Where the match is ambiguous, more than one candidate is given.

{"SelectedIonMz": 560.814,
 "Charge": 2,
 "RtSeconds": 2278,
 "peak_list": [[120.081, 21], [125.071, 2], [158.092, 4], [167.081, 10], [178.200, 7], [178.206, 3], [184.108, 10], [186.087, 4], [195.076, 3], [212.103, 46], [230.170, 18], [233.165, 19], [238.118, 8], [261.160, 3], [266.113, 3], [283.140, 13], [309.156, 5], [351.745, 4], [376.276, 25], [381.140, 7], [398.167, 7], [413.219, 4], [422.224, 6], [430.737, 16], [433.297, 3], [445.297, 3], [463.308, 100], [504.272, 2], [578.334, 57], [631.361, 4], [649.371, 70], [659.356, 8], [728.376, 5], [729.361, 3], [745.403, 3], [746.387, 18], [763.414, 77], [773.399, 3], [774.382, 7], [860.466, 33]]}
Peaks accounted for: {"376.276": "y_1 +K(tmt)", "463.308": "y_2 +S", "578.334": "y_3 +D", "649.371": "y_4 +A", "763.414": "y_5 +N", "860.466": "y_6 +P", "430.737": "y_6 2+", "504.272": "y_7 2+ +F", "261.160": "b_2 +LF", "445.297": "y_2-H2O", "631.361": "y_4-H2O", "745.403": "y_5-H2O", "746.387": "y_5-NH3", "422.224": "y_6-NH3 2+", "233.165": "a_2", "158.092": "int(NA-CO)", "184.108": "int(PN-CO)", "186.087": "int(NA)", "212.103": "int(PN)", "283.140": "int(PNA)", "398.167": "int(PNAD)", "120.081": "immonium F", "230.170": "intact tag"}
What it could be:
1. LFPNADSK(tmt), very strong
PTMs: a TMT 6/10/11-plex tag on K8; Chemical formula: C48[13C]4H82N11[15N]O15; Calculated mass: 1119.6127 Da; Intensity explained: 87%; Bond coverage: 7 of 7; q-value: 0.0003; Protein match: Mitogen-activated protein kinase 1 (Mapk1, P63085); Protein's organism: Mus musculus; Measured neutral mass: 1119.613 Da; Order taken from the database: none

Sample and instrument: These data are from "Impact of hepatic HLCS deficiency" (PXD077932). Sample from Mus musculus. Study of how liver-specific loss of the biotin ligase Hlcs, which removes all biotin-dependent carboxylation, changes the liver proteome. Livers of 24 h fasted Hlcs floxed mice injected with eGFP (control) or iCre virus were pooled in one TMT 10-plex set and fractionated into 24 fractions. The sample: run type: fraction series; material: liver; genotype: Hlcs floxed; time: 24 h fasted; tmt mix: eGFP-injected control and iCre-injected Hlcs liver knockout; fraction: 13. Digestion of the proteins employed trypsin. MS/MS on Orbitrap Fusion Lumos, fragmentation by HCD.